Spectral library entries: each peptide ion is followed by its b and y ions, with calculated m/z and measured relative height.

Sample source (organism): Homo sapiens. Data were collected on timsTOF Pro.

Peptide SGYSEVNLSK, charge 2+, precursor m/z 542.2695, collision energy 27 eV
395.16 215 b4
524.20 907 b5
560.34 530 y5
689.38 999 y6
737.31 676 b7
776.41 830 y7
850.39 269 b8
939.48 738 y8
996.50 692 y9

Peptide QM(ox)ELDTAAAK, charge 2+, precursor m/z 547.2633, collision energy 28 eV
218.15 679 y2
276.10 796 b2
289.19 460 y3
461.27 656 y5
576.30 999 y6
689.38 523 y7
818.43 367 y8

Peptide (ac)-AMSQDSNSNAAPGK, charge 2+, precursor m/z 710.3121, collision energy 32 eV
443.26 523 y5
662.24 475 b6
1088.50 551 y11
1216.49 999 b12
1273.51 434 b13

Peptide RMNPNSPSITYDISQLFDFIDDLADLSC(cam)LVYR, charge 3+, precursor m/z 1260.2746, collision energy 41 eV
338.18 616 y2
402.19 554 b3
437.25 534 y3
550.33 356 y4
613.29 883 b5
700.32 637 b6
710.37 130 y5
797.37 999 b7
797.40 178 y6
910.48 759 y7
982.98 568 b17²⁺
997.49 144 b9
1025.51 280 y8
1096.55 493 y9
1098.54 732 b10
1145.56 410 y19²⁺
1170.57 370 b20²⁺
1261.60 910 b11
1439.68 500 y12

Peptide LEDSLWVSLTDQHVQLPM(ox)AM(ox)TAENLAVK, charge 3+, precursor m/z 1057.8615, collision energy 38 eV
317.22 673 y3
358.16 405 b3
445.19 310 b4
558.28 484 b5
654.32 999 y12²⁺
710.86 547 y13²⁺
744.36 252 b6
744.43 331 y7
812.40 463 b14²⁺
843.42 400 b7
876.43 541 b15²⁺
892.96 547 y16²⁺
930.46 463 b8
932.98 610 b16²⁺
956.98 836 y17²⁺
1014.50 568 y18²⁺
1043.54 347 b9
1063.55 321 y10
1065.02 163 y19²⁺
1121.56 515 y20²⁺
1144.59 258 b10
1165.08 500 y21²⁺
1214.58 442 b21²⁺
1214.61 510 y22²⁺
1307.63 368 y12
1307.65 389 y23²⁺
1314.62 394 b23²⁺

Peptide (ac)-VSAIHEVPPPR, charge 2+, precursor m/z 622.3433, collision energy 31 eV
300.16 286 b3
413.24 186 b4
778.41 137 b7
831.45 999 y7
944.53 992 y8
972.51 194 b9

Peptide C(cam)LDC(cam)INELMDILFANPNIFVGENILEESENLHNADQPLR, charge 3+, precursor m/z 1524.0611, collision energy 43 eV
385.26 827 y3
513.31 483 y4
697.34 634 y12²⁺
905.35 548 b7
950.48 763 y8
1089.52 967 y19²⁺
1149.47 999 b9
1431.70 97 y25²⁺
1522.72 924 y13
1653.84 97 y29²⁺

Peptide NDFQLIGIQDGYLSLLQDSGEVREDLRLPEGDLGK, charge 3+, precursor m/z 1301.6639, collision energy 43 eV
377.15 867 b3
505.20 963 b4
618.29 470 b5
618.31 277 y6
715.36 590 y7
731.37 999 b6
788.39 710 b7
1029.54 831 b9
1097.63 746 y10